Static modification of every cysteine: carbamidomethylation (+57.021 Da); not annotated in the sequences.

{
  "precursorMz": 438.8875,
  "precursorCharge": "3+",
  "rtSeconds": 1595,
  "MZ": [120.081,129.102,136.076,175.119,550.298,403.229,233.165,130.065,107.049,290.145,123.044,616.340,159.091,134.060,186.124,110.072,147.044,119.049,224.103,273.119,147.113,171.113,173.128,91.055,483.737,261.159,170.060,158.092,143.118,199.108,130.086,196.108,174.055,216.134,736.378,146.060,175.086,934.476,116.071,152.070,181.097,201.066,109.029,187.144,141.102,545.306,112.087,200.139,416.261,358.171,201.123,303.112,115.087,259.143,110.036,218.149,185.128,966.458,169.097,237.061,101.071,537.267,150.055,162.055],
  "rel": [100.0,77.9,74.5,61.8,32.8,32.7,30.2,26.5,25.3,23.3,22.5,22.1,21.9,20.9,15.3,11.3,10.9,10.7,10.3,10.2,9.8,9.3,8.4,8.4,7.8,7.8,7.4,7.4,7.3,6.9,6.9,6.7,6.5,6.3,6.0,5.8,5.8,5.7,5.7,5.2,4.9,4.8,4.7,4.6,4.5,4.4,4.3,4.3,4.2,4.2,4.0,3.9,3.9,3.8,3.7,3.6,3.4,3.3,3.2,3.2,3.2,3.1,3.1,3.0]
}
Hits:
#1 YGKPTW(+31.99)FIDR (long shot)
Measured neutral mass: 1313.641 Da
Peak identities:
ion	m/z
y1+	175.12
y2+	290.15
y3+	403.23
y4+	550.30
y7+	966.46
y7++	483.74
y1-NH3+	158.09
y2-NH3+	273.12
int PT-CO	171.11
int PT-H2O	181.10
int GK	186.12
int PT	199.11
int FI-CO	233.17
int FI	261.16
R-NH3 immonium	112.09
F immonium	120.08
Y immonium	136.08
W immonium	159.09

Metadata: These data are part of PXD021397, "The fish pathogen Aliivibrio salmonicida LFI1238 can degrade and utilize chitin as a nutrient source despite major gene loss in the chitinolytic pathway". Sampled organism(s): Aliivibrio salmonicida LFI1238. Proteins were digested with trypsin. Fragmentation was carried out by HCD, with Q Exactive as the instrument.